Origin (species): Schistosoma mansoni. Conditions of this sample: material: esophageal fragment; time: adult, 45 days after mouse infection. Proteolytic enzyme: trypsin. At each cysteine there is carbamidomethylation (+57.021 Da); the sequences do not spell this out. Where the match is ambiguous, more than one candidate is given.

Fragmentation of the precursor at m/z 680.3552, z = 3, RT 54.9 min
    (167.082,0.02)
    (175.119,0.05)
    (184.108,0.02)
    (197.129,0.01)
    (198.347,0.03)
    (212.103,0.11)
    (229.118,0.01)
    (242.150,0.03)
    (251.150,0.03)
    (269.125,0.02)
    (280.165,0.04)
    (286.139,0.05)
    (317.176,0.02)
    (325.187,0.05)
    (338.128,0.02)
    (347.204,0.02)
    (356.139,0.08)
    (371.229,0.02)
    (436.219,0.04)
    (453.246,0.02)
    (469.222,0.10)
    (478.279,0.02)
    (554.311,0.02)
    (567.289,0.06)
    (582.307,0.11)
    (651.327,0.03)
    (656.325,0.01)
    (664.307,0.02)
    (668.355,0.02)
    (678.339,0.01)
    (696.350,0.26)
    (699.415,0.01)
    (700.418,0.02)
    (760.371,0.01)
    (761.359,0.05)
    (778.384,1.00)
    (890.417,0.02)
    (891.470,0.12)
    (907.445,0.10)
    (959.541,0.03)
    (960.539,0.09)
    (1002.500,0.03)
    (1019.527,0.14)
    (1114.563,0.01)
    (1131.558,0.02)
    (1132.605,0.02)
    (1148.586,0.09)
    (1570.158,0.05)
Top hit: SMHLLNPNLQIPNGYATR
Confidence: very strong, 99%
PTMs: none; Elemental formula: C89H143N27O26S; Calculated monoisotopic mass: 2038.0418 Da; Precursor mass error: +1.0 ppm; Explained intensity: 83%; Bond coverage: 11 of 17; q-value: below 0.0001; Source protein: Uncharacterized protein (A0A3Q0KHR9); Protein positions: 31-48; Species: Schistosoma mansoni; Neutral mass: 2038.044 Da
What each peak is: 175.119 -> y1 | 184.108 -> internal NP-CO | 212.103 -> internal NP | 242.150 -> internal LQ | 251.150 -> internal HL | 269.125 -> internal PNG | 325.187 -> internal LNP | 338.128 -> b3-H2O | 347.204 -> y3 | 356.139 -> b3 | 453.246 -> internal PNLQ | 469.222 -> b4 | 478.279 -> internal HLLN | 554.311 -> a5 | 567.289 -> y5 | 582.307 -> b5 | 664.307 -> y6-NH3 | 668.355 -> a6 | 678.339 -> b6-H2O | 696.350 -> b6 | 760.371 -> y7-H2O | 761.359 -> y7-NH3 | 778.384 -> y7 | 890.417 -> b8-NH3 | 891.470 -> y8 | 907.445 -> b8 | 1019.527 -> y9 | 1131.558 -> b10-NH3 | 1132.605 -> y10 | 1148.586 -> b10